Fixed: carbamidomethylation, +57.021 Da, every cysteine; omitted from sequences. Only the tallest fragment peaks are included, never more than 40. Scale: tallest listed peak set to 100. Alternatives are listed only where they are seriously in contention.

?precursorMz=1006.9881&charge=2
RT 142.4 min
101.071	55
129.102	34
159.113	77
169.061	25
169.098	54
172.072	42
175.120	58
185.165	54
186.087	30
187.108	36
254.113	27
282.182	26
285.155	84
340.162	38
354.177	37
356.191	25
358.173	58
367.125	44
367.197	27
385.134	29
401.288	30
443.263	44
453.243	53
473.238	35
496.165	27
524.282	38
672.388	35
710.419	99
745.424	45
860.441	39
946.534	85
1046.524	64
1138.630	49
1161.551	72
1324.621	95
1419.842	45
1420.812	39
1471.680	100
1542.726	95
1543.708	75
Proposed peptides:
- SVNGLAFYDWDNTELIR (high, 99%)
Modified residues: none | Chemical formula: C91H133N23O29 | Calculated mass: 2011.9640 Da | Error: -1.1 ppm | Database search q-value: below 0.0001 | Protein: Coatomer subunit beta' (COPB2, P35606) | Protein positions: 443-459 | Species: Homo sapiens
Fragment ions:
159.113: a2
169.098: b2-H2O
172.072: internal NG
175.120: y1
187.108: b2
285.155: internal NGL
340.162: b4-H2O
356.191: internal NGLA
358.173: b4
401.288: y3
453.243: b5-H2O
524.282: b6-H2O
745.424: y6
860.441: y7
1046.524: y8
1161.551: y9
1324.621: y10
1471.680: y11
1542.726: y12

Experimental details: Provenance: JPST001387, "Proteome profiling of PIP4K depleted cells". The specimen is from Homo sapiens. Recorded for this sample: strain: U2OS; material: cells. The proteins underwent trypsin digestion. Tandem mass spectra were obtained on Q Exactive.